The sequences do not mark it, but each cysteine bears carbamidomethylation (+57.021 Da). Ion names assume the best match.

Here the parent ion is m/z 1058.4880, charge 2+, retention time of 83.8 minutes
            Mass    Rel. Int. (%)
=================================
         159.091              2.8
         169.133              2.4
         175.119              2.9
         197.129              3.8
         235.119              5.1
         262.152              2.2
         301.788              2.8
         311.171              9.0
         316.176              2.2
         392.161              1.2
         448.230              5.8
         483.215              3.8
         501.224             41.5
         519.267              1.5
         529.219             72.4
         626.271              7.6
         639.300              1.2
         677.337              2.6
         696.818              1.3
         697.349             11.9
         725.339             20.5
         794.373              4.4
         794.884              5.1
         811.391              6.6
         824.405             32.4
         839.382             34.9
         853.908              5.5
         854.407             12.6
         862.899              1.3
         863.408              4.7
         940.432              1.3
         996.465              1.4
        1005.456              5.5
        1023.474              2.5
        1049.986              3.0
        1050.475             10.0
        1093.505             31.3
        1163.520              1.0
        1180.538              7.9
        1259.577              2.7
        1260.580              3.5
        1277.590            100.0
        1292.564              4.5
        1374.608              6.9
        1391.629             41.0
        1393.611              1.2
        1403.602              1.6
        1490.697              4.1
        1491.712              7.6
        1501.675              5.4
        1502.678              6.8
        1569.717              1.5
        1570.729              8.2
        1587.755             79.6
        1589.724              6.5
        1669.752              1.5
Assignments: 159.091 = imm. W; 169.133 = internal-PV-CO; 175.119 = y1; 197.129 = internal-PV; 235.119 = internal-HP; 262.152 = y2; 311.171 = internal-PVN; 392.161 = b3; 448.230 = y3; 501.224 = a4; 519.267 = y4; 529.219 = b4; 626.271 = b5; 639.300 = y12++; 677.337 = y6; 697.349 = a6; 725.339 = b6; 794.373 = y15++; 811.391 = a7; 824.405 = y7; 839.382 = b7; 853.908 = y16-H2O++; 1005.456 = b9-H2O; 1023.474 = b9; 1093.505 = y10; 1163.520 = y11-NH3; 1180.538 = y11; 1259.577 = y12-H2O; 1260.580 = y12-H2O isotope; 1277.590 = y12; 1292.564 = b12; 1374.608 = y13-NH3; 1391.629 = y13; 1490.697 = y14; 1570.729 = y15-NH3; 1587.755 = y15
Best candidate: FN(-nh3)FHPVNPSPGDFSAAWSR
P(correct): 70%
Alternative assignments: another sequence or form 30%

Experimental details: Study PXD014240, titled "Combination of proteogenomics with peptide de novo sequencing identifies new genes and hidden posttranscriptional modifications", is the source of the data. The analysed material came from Sordaria macrospora. Sample conditions: strain: R19027 (wild type); genotype: wild type; genome: PRJNA391581; material: mycelium; time: 7 days; medium: BMM liquid medium; method: trypsin digestion, pH 8. Digested with trypsin.